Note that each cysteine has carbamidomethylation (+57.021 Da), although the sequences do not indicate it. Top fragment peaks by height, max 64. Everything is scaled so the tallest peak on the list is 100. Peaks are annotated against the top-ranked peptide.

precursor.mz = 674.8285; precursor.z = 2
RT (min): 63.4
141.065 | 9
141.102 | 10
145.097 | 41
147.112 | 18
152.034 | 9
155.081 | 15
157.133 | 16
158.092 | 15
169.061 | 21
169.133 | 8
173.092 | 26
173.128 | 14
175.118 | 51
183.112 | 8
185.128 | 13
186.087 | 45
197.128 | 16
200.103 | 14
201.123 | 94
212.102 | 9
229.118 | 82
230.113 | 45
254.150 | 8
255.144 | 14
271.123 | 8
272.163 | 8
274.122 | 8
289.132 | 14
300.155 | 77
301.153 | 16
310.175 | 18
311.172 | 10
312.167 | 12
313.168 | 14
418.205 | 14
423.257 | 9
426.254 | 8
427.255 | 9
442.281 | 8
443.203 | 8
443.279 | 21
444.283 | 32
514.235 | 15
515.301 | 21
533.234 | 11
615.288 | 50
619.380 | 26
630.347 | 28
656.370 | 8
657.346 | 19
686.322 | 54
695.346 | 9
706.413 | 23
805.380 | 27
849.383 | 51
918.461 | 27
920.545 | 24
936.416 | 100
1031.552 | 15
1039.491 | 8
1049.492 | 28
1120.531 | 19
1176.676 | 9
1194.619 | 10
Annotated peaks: y1 +R at 175.118; y5 at 443.203; y6 +A at 514.235; y7 +T at 615.288; y8 +A at 686.322; y9 +Y at 849.383; y10 +S at 936.416; y11 +L at 1049.492; y12 +A at 1120.531; b2 +DI at 229.118; b3 +A at 300.155; y1-NH3 at 158.092; a2 at 201.123; a3 at 272.163; AN(-nh3)-CO internal at 141.065; AT-CO internal at 145.097; AT-H2O internal at 155.081; IA-CO internal at 157.133; AN(-nh3) internal at 169.061; AT internal at 173.092; IA internal at 185.128
Assignment: DIALSYATAN(-nh3)GGGR
Estimated confidence: likely, 65%
Alternative assignments: none of these - long shot, 35%
Precursor neutral mass: 1347.642 Da

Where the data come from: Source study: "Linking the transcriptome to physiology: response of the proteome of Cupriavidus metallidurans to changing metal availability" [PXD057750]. The sample was sourced from Cupriavidus metallidurans CH34. Recorded for this sample: medium: Tris-buffered mineral salt medium with sodium gluconate. Proteins were digested with trypsin. Acquisition details: instrument Orbitrap Exploris 480, fragmentation HCD.